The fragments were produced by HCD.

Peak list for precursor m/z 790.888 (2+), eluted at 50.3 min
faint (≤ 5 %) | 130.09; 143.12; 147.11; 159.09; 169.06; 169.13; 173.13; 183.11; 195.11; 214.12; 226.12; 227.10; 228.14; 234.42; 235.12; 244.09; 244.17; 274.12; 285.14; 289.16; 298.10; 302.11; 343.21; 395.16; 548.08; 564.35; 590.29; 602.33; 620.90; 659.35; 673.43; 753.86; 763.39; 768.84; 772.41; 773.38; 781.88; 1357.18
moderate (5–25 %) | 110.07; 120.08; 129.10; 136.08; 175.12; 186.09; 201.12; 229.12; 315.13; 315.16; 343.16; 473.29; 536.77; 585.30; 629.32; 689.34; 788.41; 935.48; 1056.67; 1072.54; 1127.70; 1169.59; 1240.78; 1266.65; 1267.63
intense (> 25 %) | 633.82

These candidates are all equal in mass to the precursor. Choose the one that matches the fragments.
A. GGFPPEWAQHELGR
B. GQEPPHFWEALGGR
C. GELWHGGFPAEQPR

B (GQEPPHFWEALGGR).

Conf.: 0.99
Fragment annotation: 175.12 [y_1]; 289.16 [y_3]; 473.29 [y_5]; 602.33 [y_6]; 788.41 [y_7]; 935.48 [y_8]; 1072.54 [y_9]; 536.77 [y_9²⁺]; 1169.59 [y_10]; 585.30 [y_10²⁺]; 1266.65 [y_11]; 633.82 [y_11²⁺]; 186.09 [b_2]; 315.13 [b_3]; 689.34 [y_12-H2O²⁺]; 753.86 [y_13-NH3²⁺]; 169.06 [b_2-NH3]; 298.10 [b_3-NH3]; 395.16 [b_4-NH3]; 781.88 [prec-H2O²⁺]; 195.11 [internal-PP]; 227.10 [internal-EP]; 228.14 [internal-LGG]; 235.12 [internal-PH]; 285.14 [internal-HF]; 110.07 [immonium H]; 120.08 [immonium F]; 159.09 [immonium W]